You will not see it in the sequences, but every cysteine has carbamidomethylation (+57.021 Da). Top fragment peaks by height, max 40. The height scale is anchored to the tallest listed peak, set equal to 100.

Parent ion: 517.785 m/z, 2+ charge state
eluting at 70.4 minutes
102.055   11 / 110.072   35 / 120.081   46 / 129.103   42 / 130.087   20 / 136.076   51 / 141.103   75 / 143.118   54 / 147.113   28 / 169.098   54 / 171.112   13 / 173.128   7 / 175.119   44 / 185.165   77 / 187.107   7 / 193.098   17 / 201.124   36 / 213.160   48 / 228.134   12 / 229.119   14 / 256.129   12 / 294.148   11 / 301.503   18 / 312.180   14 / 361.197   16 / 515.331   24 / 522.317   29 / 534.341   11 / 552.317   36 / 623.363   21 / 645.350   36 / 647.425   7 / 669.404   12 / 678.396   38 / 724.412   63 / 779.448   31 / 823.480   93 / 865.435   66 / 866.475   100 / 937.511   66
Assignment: PASTYILNR, probability 0.99
Mods: none; Formula: C46H75N13O14; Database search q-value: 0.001; Protein match: Zinc finger protein 280D (ZNF280D, A0A1D5NX23); Location: 43-51; Organism: Gallus gallus
Matched peaks:
102.055   11 ? / 110.072   35 ? / 120.081   46 ? / 129.103   42 ? / 130.087   20 ? / 136.076   51 imm(Y) / 141.103   75 a2 / 143.118   54 ? / 147.113   28 ? / 169.098   54 b2 / 171.112   13 ? / 173.128   7 ? / 175.119   44 y1 / 185.165   77 ? / 187.107   7 ? / 193.098   17 ? / 201.124   36 ? / 213.160   48 ? / 228.134   12 a3 / 229.119   14 ? / 256.129   12 b3 / 294.148   11 ? / 301.503   18 ? / 312.180   14 ? / 361.197   16 ? / 515.331   24 y4 / 522.317   29 ? / 534.341   11 ? / 552.317   36 ? / 623.363   21 ? / 645.350   36 ? / 647.425   7 ? / 669.404   12 ? / 678.396   38 y5 / 724.412   63 ? / 779.448   31 y6 / 823.480   93 ? / 865.435   66 ? / 866.475   100 y7 / 937.511   66 y8

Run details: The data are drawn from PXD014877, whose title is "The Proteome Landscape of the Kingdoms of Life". Recorded for this sample: organism: Gallus gallus; fraction: high-pH fraction 7. Cleavage enzyme: trypsin. The instrument in this experiment was Q Exactive; ions were fragmented by HCD.